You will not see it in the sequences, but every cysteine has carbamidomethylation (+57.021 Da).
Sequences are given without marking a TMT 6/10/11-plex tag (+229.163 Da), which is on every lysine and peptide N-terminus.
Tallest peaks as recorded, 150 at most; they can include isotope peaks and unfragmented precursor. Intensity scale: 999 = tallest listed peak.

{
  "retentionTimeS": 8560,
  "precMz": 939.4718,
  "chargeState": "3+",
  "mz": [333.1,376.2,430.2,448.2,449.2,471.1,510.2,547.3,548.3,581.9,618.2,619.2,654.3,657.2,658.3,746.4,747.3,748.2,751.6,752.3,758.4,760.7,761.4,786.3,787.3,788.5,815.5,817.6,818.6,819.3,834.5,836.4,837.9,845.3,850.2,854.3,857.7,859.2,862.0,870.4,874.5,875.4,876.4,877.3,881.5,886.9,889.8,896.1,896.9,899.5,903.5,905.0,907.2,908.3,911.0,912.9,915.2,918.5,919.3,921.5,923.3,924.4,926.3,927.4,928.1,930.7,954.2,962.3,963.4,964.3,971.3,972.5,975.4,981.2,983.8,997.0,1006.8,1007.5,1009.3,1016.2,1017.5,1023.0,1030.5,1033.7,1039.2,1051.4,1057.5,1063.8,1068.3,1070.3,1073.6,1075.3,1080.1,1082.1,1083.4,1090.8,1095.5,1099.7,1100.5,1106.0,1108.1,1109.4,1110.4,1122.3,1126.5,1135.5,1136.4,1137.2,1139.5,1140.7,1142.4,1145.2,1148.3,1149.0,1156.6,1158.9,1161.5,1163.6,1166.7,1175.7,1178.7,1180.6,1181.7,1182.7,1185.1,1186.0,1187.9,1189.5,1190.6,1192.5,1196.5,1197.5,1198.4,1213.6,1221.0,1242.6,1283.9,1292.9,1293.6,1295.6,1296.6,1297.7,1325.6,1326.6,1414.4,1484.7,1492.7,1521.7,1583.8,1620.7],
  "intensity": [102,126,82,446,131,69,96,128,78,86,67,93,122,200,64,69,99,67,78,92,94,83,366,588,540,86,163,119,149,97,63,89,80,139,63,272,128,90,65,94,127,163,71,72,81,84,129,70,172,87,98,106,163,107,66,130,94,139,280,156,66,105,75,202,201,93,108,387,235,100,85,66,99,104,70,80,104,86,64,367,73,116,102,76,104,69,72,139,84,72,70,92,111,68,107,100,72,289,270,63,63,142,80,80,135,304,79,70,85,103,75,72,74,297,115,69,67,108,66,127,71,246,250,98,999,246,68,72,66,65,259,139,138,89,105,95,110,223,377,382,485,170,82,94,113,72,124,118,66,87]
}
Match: GALADEPPSLDPVQ(deam)SFSQEAVDTGR (prob. 85%); alternatively something else (prob. 15%)
Elemental formula: C118[13C]4H191N30[15N]O45 | Monoisotopic mass: 2815.3715 Da | Error: +7.8 ppm | Intensity explained: 36% | Cleavages seen: 15 of 24 | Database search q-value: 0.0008 | Protein's organism: Homo sapiens
Fragment assignments:
- 333.1: y3
- 448.2: y4
- 449.2: y4 isotope
- 471.1: b3
- 547.3: y5
- 618.2: y6
- 657.2: b5
- 658.3: b5 isotope
- 746.4: b13++
- 747.3: y7
- 758.4: a6
- 761.4: y14++
- 786.3: b6
- 854.3: b15++
- 875.4: y8 or y16++
- 928.1: b16++
- 962.3: y9
- 963.4: y9 isotope
- 1016.2: y19++
- 1109.4: y10
- 1110.4: y10 isotope
- 1135.5: b20++
- 1180.6: b10
- 1185.1: b21++
- 1196.5: y11
- 1197.5: y11 isotope
- 1242.6: b22++
- 1293.6: b23++
- 1295.6: b11
- 1325.6: y12
- 1521.7: y14
- 1620.7: b14

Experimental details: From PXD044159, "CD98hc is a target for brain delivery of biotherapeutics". Sample origin: Homo sapiens. Protease: trypsin. MS2 spectra: CID, acquired on Orbitrap Fusion. MS2 resolution: low (0.5 m/z tolerance).